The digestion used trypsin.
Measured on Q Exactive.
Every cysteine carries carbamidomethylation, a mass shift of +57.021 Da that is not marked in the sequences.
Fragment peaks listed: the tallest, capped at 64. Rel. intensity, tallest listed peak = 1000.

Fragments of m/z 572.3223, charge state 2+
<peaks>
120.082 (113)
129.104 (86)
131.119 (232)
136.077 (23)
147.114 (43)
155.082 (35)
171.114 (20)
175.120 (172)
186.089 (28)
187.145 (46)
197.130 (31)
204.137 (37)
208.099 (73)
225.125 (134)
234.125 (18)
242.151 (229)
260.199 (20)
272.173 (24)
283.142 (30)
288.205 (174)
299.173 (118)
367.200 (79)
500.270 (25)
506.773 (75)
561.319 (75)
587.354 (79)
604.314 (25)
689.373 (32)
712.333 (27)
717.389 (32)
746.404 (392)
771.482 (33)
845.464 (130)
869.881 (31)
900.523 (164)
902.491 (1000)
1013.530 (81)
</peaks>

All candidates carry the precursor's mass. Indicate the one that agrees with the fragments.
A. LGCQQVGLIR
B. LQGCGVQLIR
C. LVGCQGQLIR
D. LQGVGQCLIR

D fits best. Count of matched b and y ions: 3 for A, 6 for B, 2 for C and 9 for D.

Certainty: near certain
Matched peaks:
175.120,y1
288.205,y2
561.319,y4
689.373,y5
746.404,y6
845.464,y7
902.491,y8
242.151,b2
299.173,b3
1013.530,y9-NH3
225.125,b2-NH3
186.089,internal-QG